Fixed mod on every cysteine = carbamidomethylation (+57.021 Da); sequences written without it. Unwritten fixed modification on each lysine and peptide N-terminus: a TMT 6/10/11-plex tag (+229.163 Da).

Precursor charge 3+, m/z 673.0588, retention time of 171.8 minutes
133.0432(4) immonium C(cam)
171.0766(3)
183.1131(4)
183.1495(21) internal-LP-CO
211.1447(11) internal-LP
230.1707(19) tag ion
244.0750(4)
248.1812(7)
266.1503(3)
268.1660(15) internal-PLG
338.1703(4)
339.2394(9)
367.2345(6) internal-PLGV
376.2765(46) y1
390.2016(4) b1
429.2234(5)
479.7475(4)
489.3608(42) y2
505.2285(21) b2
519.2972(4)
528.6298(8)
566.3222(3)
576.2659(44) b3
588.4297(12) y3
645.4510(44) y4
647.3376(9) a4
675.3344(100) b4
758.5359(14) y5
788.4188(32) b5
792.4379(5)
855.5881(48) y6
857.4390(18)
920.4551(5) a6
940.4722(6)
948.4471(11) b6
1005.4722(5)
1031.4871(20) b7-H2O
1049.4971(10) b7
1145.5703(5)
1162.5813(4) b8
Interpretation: CDAVLCTLPLGVLK (99%)
Calculated monoisotopic mass: 2016.1517 Da
Backbone bonds with an ion: 13 of 13
Source protein: Lysine-specific histone demethylase 1A (KDM1A, O60341)
Species: Homo sapiens
Order not shown by the fragments: none

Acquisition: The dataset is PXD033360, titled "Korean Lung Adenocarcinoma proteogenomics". organism=Homo sapiens. Recorded for this sample: material: lung tissue; clinical group: never-smoker lung adenocarcinoma without EGFR or ALK alteration; extract: tryptic peptides, high-pH reversed-phase fraction, global proteome; fraction: 19. Peptides were generated by digestion with trypsin. MS instrument: Q Exactive | fragmentation: HCD.